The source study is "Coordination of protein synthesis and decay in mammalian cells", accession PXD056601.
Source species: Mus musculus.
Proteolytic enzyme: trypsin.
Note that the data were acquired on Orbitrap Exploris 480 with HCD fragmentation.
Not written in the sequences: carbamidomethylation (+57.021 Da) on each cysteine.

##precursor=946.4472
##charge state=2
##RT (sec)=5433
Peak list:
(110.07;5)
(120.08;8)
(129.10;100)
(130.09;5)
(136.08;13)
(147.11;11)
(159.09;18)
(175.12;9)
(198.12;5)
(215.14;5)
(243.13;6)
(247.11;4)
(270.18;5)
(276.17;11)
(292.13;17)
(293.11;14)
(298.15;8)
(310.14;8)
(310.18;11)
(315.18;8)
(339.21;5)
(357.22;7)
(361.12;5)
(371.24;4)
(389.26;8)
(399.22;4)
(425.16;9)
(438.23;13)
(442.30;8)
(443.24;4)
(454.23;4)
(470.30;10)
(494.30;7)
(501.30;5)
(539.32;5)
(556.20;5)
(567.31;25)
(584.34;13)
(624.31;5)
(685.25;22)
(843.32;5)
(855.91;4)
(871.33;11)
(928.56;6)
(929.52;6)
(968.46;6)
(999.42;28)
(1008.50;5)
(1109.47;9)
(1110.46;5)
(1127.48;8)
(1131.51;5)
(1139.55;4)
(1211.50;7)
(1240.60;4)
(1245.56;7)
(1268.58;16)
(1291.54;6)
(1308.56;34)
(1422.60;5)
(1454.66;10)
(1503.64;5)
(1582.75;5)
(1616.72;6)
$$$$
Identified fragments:
| m/z | ion |
|---|---|
| 310.14 | y2 +QY |
| 438.23 | y3 +K |
| 624.31 | y4 +W |
| 999.42 | y7 +DME |
| 1211.50 | y9 +PD |
| 1308.56 | y10 +P |
| 1422.60 | y11 +N |
| 470.30 | b4 |
| 584.34 | b5 +N |
| 1008.50 | b9 |
| 1139.55 | b10 +M |
| 1268.58 | b11 +E |
| 1454.66 | b12 +W |
| 1582.75 | b13 +K |
| 855.91 | b14^2 +Q |
| 292.13 | y2-H2O |
| 293.11 | y2-NH3 |
| 1291.54 | y10-NH3 |
| 567.31 | b5-NH3 |
| 442.30 | a4 |
| 425.16 | internal-PPDD |
| 443.24 | internal-WKQ |
| 454.23 | internal-EINP |
| 685.25 | internal-PPDDME |
| 136.08 | immonium Y |
| 159.09 | immonium W |
Sequence: KVEINPPDDMEWKQY [0.99]
Formula: C85H126N20O27S
Bonds covered: 10 of 14
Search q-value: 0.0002
Protein: Protein SGT1 homolog (Sugt1, Q9CX34)
Protein positions: 322-336
Residues whose order the peaks leave open: K1-I4, P7-D8
Likely interfering peptide: FKLEENYNMNDALYK, 2+, precursor 946.45. Ions: y1 147.11, b2 276.17, y2 310.18, b3 389.26, y4 494.30, y9 1131.51, y10 1245.56, y12 1503.64, y13 1616.72